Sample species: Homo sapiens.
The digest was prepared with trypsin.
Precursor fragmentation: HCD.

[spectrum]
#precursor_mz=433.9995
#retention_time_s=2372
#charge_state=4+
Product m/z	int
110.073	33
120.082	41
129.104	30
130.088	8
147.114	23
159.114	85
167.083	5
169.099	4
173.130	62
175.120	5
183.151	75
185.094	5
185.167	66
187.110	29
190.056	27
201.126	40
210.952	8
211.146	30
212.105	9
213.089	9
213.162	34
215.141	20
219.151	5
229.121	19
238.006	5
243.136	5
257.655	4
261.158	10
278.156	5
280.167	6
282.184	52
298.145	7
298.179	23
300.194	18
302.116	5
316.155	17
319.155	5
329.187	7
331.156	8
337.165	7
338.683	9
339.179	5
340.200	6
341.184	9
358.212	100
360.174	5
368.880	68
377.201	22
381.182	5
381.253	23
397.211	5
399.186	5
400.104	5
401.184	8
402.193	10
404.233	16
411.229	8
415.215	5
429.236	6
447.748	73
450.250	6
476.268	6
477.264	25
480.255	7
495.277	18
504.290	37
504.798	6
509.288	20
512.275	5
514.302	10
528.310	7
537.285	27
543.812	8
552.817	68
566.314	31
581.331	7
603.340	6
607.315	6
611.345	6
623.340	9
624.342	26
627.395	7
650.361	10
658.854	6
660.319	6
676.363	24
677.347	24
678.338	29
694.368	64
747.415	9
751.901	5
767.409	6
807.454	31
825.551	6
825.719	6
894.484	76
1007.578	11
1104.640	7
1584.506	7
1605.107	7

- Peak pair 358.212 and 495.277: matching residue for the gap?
  Gap of 137.065 observed, consistent with residue mass 137.059 for histidine (H).

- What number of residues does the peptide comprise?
  A total of 16 residues.

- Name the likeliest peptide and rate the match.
  VLSVETPLSIQAHPNK 99%

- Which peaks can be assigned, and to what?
  110.073 = H immonium | 129.104 = y1-H2O+ | 130.088 = y1-NH3+ | 147.114 = y1+ | 159.114 = int SV-CO | 169.099 = int SV-H2O | 173.130 = int LS-CO | 183.151 = int PL-CO | 185.167 = a2+ | 187.110 = int SV | 201.126 = int LS | 211.146 = int PL | 212.105 = int PN | 213.162 = b2+ | 229.121 = int VE | 261.158 = y2+ | 280.167 = int PLS-H2O | 282.184 = b3-H2O+ | 298.145 = int SVE-H2O | 298.179 = int PLS | 300.194 = b3+ | 316.155 = int SVE | 329.187 = int SIQ | 337.165 = int QAH | 339.179 = y6-NH3++ | 340.200 = y3-H2O+ | 341.184 = y3-NH3+ | 358.212 = y3+ | 368.880 = y10+++ | 381.253 = b4-H2O+ | 404.233 = y7++ | 429.236 = int LSVE | 447.748 = y8++ | 450.250 = int IQAH | 477.264 = y4-H2O+ | 495.277 = y4+ | 504.290 = y9++ | 528.310 = b5+ | 543.812 = y10-H2O++ | 552.817 = y10++ | 566.314 = y5+ | 603.340 = y11++ | 611.345 = b6-H2O+ | 658.854 = y12-H2O++ | 677.347 = y6-NH3+ | 694.368 = y6+ | 751.901 = y14-H2O++ | 807.454 = y7+ | 894.484 = y8+ | 1007.578 = y9+

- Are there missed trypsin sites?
  None were missed.

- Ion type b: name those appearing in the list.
  b2, b3 and b5.